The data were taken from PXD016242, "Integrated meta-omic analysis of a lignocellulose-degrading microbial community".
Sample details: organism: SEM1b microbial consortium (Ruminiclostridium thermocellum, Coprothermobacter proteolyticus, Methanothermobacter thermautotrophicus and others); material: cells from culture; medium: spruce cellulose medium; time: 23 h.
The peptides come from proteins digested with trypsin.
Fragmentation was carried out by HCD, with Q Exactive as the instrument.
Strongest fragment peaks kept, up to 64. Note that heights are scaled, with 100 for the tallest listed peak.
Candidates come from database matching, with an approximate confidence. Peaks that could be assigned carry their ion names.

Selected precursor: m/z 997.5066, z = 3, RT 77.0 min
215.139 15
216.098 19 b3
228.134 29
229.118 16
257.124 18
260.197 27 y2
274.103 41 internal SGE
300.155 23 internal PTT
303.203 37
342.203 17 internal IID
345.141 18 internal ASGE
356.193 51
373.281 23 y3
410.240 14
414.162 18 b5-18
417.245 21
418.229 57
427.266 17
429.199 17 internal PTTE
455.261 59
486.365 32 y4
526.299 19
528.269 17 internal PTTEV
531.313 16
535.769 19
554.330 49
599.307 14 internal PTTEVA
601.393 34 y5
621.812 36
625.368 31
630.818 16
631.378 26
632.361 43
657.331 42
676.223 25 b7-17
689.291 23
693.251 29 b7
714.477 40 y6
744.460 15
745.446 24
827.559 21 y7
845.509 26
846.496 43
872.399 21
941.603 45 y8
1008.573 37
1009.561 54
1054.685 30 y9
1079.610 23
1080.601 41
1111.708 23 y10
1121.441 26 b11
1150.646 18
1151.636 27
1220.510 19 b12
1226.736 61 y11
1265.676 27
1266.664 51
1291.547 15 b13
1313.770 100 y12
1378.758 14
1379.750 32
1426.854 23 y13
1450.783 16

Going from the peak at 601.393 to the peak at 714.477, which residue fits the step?
The gap comes to 113.084. The residue that fits is leucine or isoleucine (L/I), residue mass 113.084.

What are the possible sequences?
1. GASTDNM(+15.99)PTTEVASGELSN(+0.98)GINIIDLLLK [secure]

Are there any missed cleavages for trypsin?
None were missed.

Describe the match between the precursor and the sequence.
Calculation gives m/z 997.5007, hence an error of +6.0 ppm.

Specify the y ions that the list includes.
y2, y3, y4, y5, y6, y7, y8, y9, y10, y11, y12 and y13.